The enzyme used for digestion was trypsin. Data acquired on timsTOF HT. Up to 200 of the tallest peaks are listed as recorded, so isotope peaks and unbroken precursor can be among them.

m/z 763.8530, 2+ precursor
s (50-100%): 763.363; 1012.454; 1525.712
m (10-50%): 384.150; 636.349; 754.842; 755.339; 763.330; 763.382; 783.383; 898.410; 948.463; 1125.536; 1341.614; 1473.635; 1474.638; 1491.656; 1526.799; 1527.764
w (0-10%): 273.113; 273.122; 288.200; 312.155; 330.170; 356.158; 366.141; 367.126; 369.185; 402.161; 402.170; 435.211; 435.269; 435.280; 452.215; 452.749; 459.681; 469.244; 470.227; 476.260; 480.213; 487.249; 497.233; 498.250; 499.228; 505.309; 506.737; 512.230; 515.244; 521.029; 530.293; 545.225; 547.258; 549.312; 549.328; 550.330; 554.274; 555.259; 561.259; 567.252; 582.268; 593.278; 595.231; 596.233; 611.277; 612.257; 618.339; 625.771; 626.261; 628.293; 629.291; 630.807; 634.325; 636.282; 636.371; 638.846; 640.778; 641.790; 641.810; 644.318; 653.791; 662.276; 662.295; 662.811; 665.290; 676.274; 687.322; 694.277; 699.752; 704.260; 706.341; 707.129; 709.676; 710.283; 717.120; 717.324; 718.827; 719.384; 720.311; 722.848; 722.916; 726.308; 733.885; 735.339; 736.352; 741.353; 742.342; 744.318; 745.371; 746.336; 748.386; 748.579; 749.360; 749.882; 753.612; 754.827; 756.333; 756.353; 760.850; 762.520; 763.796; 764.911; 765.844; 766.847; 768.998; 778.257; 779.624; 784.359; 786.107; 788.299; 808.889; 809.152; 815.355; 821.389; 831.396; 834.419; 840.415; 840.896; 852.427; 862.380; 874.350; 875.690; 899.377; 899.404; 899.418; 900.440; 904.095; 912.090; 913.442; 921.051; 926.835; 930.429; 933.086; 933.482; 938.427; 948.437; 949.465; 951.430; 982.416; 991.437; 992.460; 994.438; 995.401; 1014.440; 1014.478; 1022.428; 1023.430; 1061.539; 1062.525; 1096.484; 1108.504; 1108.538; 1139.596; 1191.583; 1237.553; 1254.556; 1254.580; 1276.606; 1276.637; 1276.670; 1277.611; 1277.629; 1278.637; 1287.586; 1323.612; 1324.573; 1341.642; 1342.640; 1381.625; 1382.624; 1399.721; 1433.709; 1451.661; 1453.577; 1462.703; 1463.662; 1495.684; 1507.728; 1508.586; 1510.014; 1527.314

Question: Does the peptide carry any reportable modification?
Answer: Yes, as follows: oxidation on M8.

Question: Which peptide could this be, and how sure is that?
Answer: GQSELNDM(+15.99)SNFIR, probability 0.99

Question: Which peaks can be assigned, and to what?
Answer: 273.122 (b3) | 288.200 (y2) | 384.150 (b4-H2O) | 402.161 (b4) | 435.269 (y3) | 487.249 (a5) | 497.233 (b5-H2O) | 506.737 (y8 2+) | 515.244 (b5) | 549.312 (y4) | 554.274 (y9-H2O 2+) | 611.277 (b6-H2O) | 612.257 (b6-NH3) | 618.339 (y5-H2O) | 636.349 (y5) | 719.384 (y6-CH4SO) | 726.308 (b7-H2O) | 735.339 (y12 2+) | 744.318 (b7) | 754.842 (precursor-H2O 2+) | 755.339 (precursor-H2O 2+ isotope) | 783.383 (y6) | 898.410 (y7) | 899.418 (y7 isotope) | 994.438 (y8-H2O) | 1012.454 (y8) | 1061.539 (y9-CH4SO) | 1108.504 (y9-NH3) | 1125.536 (y9) | 1237.553 (y10-NH3) | 1254.580 (y10) | 1277.611 (y11-CH4SO) | 1323.612 (y11-H2O) | 1324.573 (y11-NH3) | 1341.614 (y11) | 1451.661 (y12-H2O)

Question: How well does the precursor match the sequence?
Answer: Expected m/z 763.8488; deviation +5.5 ppm.